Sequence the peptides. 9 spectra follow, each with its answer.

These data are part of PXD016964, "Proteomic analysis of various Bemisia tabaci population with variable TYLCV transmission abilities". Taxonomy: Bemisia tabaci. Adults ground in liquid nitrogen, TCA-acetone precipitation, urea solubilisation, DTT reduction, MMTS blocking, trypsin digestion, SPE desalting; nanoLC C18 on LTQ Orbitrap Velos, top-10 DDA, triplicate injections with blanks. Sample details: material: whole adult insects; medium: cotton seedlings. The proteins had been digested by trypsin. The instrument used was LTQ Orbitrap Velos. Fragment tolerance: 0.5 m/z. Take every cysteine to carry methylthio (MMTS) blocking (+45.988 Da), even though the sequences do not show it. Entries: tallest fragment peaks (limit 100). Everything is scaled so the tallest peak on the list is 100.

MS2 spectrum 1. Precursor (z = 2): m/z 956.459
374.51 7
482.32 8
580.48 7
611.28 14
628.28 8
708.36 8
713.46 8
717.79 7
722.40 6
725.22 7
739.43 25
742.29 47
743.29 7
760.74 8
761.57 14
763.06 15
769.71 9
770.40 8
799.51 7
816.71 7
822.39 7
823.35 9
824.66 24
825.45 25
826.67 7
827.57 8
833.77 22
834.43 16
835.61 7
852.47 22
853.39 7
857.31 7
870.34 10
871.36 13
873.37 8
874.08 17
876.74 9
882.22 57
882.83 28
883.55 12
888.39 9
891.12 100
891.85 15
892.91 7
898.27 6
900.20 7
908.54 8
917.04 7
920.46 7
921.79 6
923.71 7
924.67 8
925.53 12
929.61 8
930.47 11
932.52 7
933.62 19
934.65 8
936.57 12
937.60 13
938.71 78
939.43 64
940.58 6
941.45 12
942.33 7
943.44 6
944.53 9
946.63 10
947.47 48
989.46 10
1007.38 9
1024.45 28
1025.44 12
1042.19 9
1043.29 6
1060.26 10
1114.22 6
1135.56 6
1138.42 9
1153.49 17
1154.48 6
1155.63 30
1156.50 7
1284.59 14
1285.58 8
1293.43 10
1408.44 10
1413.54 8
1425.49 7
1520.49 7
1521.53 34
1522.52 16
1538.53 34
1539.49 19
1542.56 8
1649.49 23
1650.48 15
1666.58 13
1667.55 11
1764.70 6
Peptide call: QLQEEMEATLHDIQNI
Estimated probability: 99%
Lower-ranked matches: none close
Precursor neutral mass: 1910.903 Da
Peaks accounted for: 482.32 = b4-NH3 | 611.28 = b5-NH3 | 628.28 = b5 | 713.46 = b12^2+ | 722.40 = y6-NH3 | 739.43 = y6 | 742.29 = b6-NH3 | 743.29 = b6-NH3 iso1 | 852.47 = y7 | 853.39 = y7 iso1 | 870.34 = b7-H2O | 871.36 = b7-NH3 | 888.39 = b7 | 891.12 = b15^2+ | 941.45 = b8-H2O | 947.47 = precursor-H2O^2+ | 1007.38 = y9-NH3 | 1024.45 = y9 | 1025.44 = y9 iso1 | 1060.26 = b9 | 1135.56 = y10-H2O | 1153.49 = y10 | 1154.48 = y10 iso1 | 1284.59 = y11 | 1285.58 = y11 iso1 | 1293.43 = b11-NH3 | 1408.44 = b12-NH3 | 1413.54 = y12 | 1425.49 = b12 | 1520.49 = b13-H2O | 1521.53 = b13-NH3 | 1522.52 = b13-NH3 iso1 | 1538.53 = b13 | 1539.49 = b13 iso1 | 1542.56 = y13 | 1666.58 = b14 | 1667.55 = b14 iso1

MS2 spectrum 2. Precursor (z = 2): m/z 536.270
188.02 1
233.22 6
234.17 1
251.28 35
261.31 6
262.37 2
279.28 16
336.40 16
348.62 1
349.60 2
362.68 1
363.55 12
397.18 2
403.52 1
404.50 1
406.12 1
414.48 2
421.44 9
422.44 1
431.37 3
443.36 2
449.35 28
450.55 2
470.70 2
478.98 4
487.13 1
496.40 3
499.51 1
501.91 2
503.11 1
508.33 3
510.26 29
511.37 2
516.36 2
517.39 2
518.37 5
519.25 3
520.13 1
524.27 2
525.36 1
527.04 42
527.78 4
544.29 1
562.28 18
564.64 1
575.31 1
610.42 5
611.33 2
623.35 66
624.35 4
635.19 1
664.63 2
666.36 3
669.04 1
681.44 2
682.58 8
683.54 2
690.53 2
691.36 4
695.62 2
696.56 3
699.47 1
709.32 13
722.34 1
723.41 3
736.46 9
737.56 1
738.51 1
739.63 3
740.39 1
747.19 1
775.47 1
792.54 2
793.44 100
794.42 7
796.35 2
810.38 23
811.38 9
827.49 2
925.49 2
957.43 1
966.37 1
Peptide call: DYGLLFSEK
Estimated probability: 99%
Lower-ranked matches: none close
Precursor neutral mass: 1070.525 Da
Peaks accounted for: 251.28 = a2 | 279.28 = b2 | 449.35 = b4 | 478.98 = y8^2+ | 510.26 = y4 | 511.37 = y4 iso1 | 527.04 = precursor-H2O^2+ | 562.28 = b5 | 623.35 = y5 | 624.35 = y5 iso1 | 691.36 = b6-H2O | 709.32 = b6 | 736.46 = y6 | 737.56 = y6 iso1 | 793.44 = y7 | 794.42 = y7 iso1 | 796.35 = b7

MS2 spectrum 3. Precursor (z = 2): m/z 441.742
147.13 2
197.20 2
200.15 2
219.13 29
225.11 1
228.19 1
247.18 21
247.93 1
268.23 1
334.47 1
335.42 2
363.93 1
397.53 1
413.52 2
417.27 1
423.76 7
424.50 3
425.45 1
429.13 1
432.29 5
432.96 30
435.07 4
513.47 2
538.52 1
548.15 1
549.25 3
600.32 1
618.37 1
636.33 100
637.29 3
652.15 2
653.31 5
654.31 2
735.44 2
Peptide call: FVSTLMGK
Estimated probability: 99%
Lower-ranked matches: none close
Precursor neutral mass: 881.469 Da
Peaks accounted for: 219.13 = a2 | 247.18 = b2 | 432.96 = precursor-H2O^2+ | 435.07 = b4 | 549.25 = y5 | 636.33 = y6 | 637.29 = y6 iso1

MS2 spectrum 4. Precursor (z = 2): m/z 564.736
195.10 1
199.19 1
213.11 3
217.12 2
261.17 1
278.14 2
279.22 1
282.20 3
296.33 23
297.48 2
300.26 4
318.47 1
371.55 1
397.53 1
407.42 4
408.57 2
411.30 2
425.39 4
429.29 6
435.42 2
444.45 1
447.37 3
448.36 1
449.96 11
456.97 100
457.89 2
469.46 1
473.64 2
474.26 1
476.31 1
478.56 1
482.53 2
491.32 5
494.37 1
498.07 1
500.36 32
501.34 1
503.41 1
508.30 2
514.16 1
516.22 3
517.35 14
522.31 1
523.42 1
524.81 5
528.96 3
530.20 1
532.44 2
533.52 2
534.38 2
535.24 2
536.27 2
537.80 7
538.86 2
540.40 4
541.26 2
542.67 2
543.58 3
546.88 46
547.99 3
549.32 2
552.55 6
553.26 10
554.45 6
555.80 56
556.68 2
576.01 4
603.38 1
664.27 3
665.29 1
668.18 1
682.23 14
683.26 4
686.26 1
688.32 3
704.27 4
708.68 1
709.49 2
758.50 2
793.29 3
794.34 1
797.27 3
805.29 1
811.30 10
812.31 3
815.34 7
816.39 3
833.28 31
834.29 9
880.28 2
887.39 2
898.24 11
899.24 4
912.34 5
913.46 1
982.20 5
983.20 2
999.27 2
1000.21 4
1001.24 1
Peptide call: (+42.01)-STSEEKECK
Estimated probability: 90%
Lower-ranked matches: none close
Precursor neutral mass: 1127.457 Da
Peaks accounted for: 213.11 = b2-H2O | 278.14 = y2-H2O | 296.33 = y2 | 449.96 = y7^2+ | 500.36 = y8^2+ | 535.24 = y4-H2O | 553.26 = y4 | 555.80 = precursor-H2O^2+ | 664.27 = y5-H2O | 665.29 = y5-H2O iso1 | 682.23 = y5 | 683.26 = y5 iso1 | 704.27 = b6 | 793.29 = y6-H2O | 794.34 = y6-H2O iso1 | 811.30 = y6 | 812.31 = y6 iso1 | 815.34 = b7-H2O | 833.28 = b7 | 834.29 = b7 iso1 | 898.24 = y7 | 899.24 = y7 iso1 | 999.27 = y8

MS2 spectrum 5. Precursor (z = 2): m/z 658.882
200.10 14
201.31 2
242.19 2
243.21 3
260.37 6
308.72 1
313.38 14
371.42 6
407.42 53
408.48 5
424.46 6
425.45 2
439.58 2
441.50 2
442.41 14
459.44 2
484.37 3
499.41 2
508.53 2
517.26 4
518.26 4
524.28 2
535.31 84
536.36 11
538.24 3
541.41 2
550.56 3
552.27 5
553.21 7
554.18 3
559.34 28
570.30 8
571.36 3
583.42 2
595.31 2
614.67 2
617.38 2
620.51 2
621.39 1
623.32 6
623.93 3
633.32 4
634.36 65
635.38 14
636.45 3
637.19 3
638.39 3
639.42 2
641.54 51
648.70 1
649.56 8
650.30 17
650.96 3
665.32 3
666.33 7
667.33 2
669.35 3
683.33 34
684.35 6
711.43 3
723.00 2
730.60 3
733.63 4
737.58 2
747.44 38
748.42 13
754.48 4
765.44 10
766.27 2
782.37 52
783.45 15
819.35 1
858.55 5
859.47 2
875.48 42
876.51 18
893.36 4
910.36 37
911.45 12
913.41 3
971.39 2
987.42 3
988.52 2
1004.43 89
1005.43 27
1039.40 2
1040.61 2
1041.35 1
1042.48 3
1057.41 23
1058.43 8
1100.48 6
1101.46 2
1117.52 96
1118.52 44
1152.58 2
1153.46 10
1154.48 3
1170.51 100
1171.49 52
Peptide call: AQIEQIVQFLK
Estimated probability: 99%
Lower-ranked matches: none close
Precursor neutral mass: 1315.749 Da
Peaks accounted for: 200.10 = b2 | 243.21 = y2-NH3 | 313.38 = b3 | 407.42 = y3 | 408.48 = y3 iso1 | 442.41 = b4 | 517.26 = y4-H2O | 518.26 = y4-NH3 | 535.31 = y4 | 536.36 = y4 iso1 | 552.27 = b5-H2O | 553.21 = b5-NH3 | 554.18 = b5-NH3 iso1 | 559.34 = y9^2+ | 570.30 = b5 | 571.36 = b5 iso1 | 634.36 = y5 | 635.38 = y5 iso1 | 665.32 = b6-H2O | 666.33 = b6-NH3 | 667.33 = b6-NH3 iso1 | 683.33 = b6 | 684.35 = b6 iso1 | 747.44 = y6 | 748.42 = y6 iso1 | 765.44 = b7-NH3 | 766.27 = b7-NH3 iso1 | 782.37 = b7 | 783.45 = b7 iso1 | 858.55 = y7-NH3 | 859.47 = y7-NH3 iso1 | 875.48 = y7 | 876.51 = y7 iso1 | 893.36 = b8-NH3 | 910.36 = b8 | 911.45 = b8 iso1 | 987.42 = y8-NH3 | 988.52 = y8-NH3 iso1 | 1004.43 = y8 | 1005.43 = y8 iso1 | 1057.41 = b9 | 1058.43 = b9 iso1 | 1117.52 = y9 | 1118.52 = y9 iso1 | 1153.46 = b10-NH3 | 1154.48 = b10-NH3 iso1 | 1170.51 = b10 | 1171.49 = b10 iso1

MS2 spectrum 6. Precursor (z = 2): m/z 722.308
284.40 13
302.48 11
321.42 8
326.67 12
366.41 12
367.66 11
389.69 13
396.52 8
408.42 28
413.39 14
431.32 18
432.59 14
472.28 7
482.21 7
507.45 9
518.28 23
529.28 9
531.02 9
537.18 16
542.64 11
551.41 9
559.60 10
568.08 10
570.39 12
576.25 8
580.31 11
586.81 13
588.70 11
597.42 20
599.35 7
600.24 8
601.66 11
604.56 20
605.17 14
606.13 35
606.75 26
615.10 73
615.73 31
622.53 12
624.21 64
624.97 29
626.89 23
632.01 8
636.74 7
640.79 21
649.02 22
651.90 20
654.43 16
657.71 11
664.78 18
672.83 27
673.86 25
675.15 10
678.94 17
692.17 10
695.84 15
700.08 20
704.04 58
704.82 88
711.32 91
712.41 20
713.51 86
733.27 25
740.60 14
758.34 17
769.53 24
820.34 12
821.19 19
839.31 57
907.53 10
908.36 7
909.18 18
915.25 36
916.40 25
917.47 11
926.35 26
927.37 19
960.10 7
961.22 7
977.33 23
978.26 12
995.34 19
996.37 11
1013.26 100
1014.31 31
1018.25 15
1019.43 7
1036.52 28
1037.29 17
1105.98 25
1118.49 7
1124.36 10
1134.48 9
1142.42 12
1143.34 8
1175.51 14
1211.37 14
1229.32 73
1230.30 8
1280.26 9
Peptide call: DVSESSQSSESSSK
Estimated probability: 99%
Lower-ranked matches: none close
Precursor neutral mass: 1442.601 Da
Peaks accounted for: 431.32 = b4 | 518.28 = b5 | 537.18 = y5 | 605.17 = b6 | 615.10 = y12^2+ | 624.21 = y6 | 664.78 = y13^2+ | 711.32 = y7 | 712.41 = y7 iso1 | 713.51 = precursor-H2O^2+ | 733.27 = b7 | 820.34 = b8 | 839.31 = y8 | 926.35 = y9 | 927.37 = y9 iso1 | 1013.26 = y10 | 1014.31 = y10 iso1 | 1018.25 = b10-H2O | 1036.52 = b10 | 1142.42 = y11 | 1143.34 = y11 iso1 | 1229.32 = y12 | 1230.30 = y12 iso1

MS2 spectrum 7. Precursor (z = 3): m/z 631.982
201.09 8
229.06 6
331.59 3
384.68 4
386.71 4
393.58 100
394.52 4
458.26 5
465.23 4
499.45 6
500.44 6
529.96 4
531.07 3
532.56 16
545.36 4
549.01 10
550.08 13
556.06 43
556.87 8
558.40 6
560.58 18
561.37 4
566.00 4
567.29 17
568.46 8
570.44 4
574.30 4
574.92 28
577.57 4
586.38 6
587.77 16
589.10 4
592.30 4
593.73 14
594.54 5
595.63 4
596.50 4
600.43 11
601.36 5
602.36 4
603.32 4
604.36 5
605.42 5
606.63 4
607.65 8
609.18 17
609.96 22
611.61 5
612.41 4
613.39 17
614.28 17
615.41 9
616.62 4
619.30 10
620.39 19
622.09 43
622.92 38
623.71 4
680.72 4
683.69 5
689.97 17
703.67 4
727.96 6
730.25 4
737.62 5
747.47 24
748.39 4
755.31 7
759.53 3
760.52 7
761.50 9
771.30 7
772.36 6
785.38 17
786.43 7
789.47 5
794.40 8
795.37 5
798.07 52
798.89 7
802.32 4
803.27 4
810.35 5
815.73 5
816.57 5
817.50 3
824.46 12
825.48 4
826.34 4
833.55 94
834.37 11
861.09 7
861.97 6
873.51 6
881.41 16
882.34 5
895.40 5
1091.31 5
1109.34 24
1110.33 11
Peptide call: DLATDEHIVDPVEERR
Estimated probability: 99%
Lower-ranked matches: none close
Precursor neutral mass: 1892.924 Da
Peaks accounted for: 229.06 = b2 | 393.58 = y6^2+ | 532.56 = y13^3+ | 556.06 = y14^3+ | 593.73 = y15^3+ | 689.97 = y11^2+ | 747.47 = y12^2+ | 785.38 = y6 | 786.43 = y6 iso1 | 798.07 = y13^2+ | 824.46 = y14-H2O^2+ | 833.55 = y14^2+ | 895.40 = b8 | 1109.34 = b10 | 1110.33 = b10 iso1

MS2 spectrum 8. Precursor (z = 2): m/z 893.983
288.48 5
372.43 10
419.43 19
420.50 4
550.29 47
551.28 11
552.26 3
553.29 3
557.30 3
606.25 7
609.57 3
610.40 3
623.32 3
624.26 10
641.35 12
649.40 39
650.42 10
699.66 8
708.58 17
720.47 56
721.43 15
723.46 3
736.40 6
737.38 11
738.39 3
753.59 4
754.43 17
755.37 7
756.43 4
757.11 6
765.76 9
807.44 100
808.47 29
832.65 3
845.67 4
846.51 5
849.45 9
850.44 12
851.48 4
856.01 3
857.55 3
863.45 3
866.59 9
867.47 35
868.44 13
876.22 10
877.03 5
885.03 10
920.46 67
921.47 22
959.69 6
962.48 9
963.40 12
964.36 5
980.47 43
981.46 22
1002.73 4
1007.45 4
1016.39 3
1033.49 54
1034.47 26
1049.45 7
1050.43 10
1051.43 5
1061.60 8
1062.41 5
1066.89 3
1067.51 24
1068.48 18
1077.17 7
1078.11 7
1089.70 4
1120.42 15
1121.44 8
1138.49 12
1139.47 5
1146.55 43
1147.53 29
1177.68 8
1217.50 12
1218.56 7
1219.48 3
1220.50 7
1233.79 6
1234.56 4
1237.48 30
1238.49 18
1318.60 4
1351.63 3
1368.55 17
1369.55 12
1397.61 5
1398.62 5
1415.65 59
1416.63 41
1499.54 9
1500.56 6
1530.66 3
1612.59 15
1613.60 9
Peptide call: DAANPTALLLSAVMMLR
Estimated probability: 99%
Lower-ranked matches: none close
Precursor neutral mass: 1785.951 Da
Peaks accounted for: 419.43 = y3 | 420.50 = y3 iso1 | 550.29 = y4 | 551.28 = y4 iso1 | 553.29 = b6-NH3 | 623.32 = b7-H2O | 624.26 = b7-NH3 | 641.35 = b7 | 649.40 = y5 | 650.42 = y5 iso1 | 708.58 = y13^2+ | 720.47 = y6 | 721.43 = y6 iso1 | 736.40 = b8-H2O | 737.38 = b8-NH3 | 738.39 = b8-NH3 iso1 | 754.43 = b8 | 755.37 = b8 iso1 | 765.76 = y14^2+ | 807.44 = y7 | 808.47 = y7 iso1 | 849.45 = b9-H2O | 850.44 = b9-NH3 | 851.48 = b9-NH3 iso1 | 867.47 = b9 | 868.44 = b9 iso1 | 885.03 = precursor-H2O^2+ | 920.46 = y8 | 921.47 = y8 iso1 | 962.48 = b10-H2O | 963.40 = b10-NH3 | 964.36 = b10-NH3 iso1 | 980.47 = b10 | 981.46 = b10 iso1 | 1033.49 = y9 | 1034.47 = y9 iso1 | 1049.45 = b11-H2O | 1050.43 = b11-NH3 | 1051.43 = b11-NH3 iso1 | 1067.51 = b11 | 1068.48 = b11 iso1 | 1120.42 = b12-H2O | 1121.44 = b12-H2O iso1 | 1138.49 = b12 | 1139.47 = b12 iso1 | 1146.55 = y10 | 1147.53 = y10 iso1 | 1217.50 = y11 | 1218.56 = y11 iso1 | 1220.50 = b13-NH3 | 1237.48 = b13 | 1238.49 = b13 iso1 | 1318.60 = y12 | 1351.63 = b14-NH3 | 1368.55 = b14 | 1369.55 = b14 iso1 | 1397.61 = y13-H2O | 1398.62 = y13-H2O iso1 | 1415.65 = y13 | 1416.63 = y13 iso1 | 1499.54 = b15 | 1500.56 = b15 iso1 | 1612.59 = b16 | 1613.60 = b16 iso1

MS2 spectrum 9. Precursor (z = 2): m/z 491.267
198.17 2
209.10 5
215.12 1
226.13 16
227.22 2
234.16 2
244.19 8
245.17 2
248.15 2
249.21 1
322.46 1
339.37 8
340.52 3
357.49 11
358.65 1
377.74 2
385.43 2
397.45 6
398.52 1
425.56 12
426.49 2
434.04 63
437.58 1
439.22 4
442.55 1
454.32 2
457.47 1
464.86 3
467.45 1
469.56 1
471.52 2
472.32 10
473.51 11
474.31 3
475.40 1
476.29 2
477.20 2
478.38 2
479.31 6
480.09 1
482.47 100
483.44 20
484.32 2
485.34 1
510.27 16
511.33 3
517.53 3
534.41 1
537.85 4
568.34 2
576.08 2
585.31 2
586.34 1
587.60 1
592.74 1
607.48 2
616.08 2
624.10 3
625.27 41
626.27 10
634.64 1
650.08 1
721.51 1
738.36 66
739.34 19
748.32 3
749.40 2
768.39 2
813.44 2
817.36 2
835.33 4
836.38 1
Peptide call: DKIDLYSK
Estimated probability: 99%
Lower-ranked matches: none close
Precursor neutral mass: 980.519 Da
Peaks accounted for: 226.13 = b2-H2O | 234.16 = y2 | 244.19 = b2 | 339.37 = b3-H2O | 434.04 = y7^2+ | 472.32 = b4 | 482.47 = precursor-H2O^2+ | 510.27 = y4 | 511.33 = y4 iso1 | 568.34 = b5-NH3 | 625.27 = y5 | 626.27 = y5 iso1 | 738.36 = y6 | 739.34 = y6 iso1 | 748.32 = b6 | 749.40 = b6 iso1 | 835.33 = b7 | 836.38 = b7 iso1